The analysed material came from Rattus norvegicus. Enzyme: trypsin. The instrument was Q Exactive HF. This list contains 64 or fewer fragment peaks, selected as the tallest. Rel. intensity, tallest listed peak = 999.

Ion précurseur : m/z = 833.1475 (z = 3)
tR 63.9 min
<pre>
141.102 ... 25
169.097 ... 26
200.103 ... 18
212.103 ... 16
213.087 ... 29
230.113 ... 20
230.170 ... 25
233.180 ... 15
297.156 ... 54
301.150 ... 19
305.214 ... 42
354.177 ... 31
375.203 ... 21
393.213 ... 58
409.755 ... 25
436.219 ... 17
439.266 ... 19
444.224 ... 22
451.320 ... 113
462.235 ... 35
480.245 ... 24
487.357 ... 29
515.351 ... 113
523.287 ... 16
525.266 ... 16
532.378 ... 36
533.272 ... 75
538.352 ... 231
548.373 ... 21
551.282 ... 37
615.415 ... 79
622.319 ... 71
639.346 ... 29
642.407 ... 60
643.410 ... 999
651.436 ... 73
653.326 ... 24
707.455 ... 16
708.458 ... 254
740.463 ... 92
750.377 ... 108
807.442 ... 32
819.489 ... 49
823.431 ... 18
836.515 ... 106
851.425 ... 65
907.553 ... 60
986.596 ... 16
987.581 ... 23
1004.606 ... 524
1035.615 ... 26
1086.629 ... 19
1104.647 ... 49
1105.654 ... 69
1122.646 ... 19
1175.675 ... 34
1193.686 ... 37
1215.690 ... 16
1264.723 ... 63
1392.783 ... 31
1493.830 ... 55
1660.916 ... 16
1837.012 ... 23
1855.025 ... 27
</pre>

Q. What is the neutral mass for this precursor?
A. Subtract 1.00728 from the m/z and multiply the result by 3: 2496.421 Da.

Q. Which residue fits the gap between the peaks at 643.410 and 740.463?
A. The difference is 97.053, which corresponds to proline (P), residue mass 97.053.

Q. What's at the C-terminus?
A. That is lysine (K).

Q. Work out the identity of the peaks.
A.
451.320	y1
538.352	y2
651.436	y3
708.458	y4
836.515	y5
907.553	y6
1004.606	y7
1105.654	y8
1660.916	y14
1855.025	y16
515.351	b2
643.410	b3
740.463	b4
1035.615	b7
1122.646	b8
1193.686	b9
1264.723	b10
1392.783	b11
1493.830	b12
409.755	y5-H2O^2
986.596	y7-H2O
987.581	y7-NH3
1837.012	y16-H2O
1104.647	b8-H2O
1175.675	b9-H2O
487.357	a2
615.415	a3
141.102	int PA-CO
169.097	int PA
200.103	int AQ
212.103	int QT-H2O
230.113	int QT
297.156	int PAQ
301.150	int AQT
354.177	int PAQG
393.213	int PPPT
480.245	int PPPTS
525.266	int PPTSAA
551.282	int PPPTSA
305.214	tag ion

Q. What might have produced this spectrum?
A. [TMTpro]-PLQPPPTSAAQTPAQGLSK[TMTpro] - confident, 99%